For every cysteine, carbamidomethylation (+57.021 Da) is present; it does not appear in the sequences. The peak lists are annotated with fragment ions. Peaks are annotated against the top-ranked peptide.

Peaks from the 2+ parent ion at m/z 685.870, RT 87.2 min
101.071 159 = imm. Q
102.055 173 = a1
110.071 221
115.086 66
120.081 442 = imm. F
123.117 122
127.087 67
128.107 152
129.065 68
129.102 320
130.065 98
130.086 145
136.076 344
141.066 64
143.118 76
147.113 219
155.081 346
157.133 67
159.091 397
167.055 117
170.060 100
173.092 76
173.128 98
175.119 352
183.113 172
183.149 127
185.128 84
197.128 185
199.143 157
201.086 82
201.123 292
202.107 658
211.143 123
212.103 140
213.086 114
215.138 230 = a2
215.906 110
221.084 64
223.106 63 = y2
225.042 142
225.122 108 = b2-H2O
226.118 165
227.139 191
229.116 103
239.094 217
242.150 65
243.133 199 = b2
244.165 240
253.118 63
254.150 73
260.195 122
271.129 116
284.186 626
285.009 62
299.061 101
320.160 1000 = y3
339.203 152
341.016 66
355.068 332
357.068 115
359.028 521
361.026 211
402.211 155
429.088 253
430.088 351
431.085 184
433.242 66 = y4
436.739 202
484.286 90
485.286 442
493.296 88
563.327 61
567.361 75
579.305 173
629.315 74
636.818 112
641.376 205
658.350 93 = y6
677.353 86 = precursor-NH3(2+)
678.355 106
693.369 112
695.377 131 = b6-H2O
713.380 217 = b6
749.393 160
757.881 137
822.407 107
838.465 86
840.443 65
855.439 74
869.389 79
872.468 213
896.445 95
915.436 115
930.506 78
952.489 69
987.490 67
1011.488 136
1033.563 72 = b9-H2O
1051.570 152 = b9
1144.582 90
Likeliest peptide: ELQDKVPQLPGF 70%

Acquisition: Species of origin: Mus musculus. Proteolytic enzyme: trypsin. Precursors were fragmented using HCD.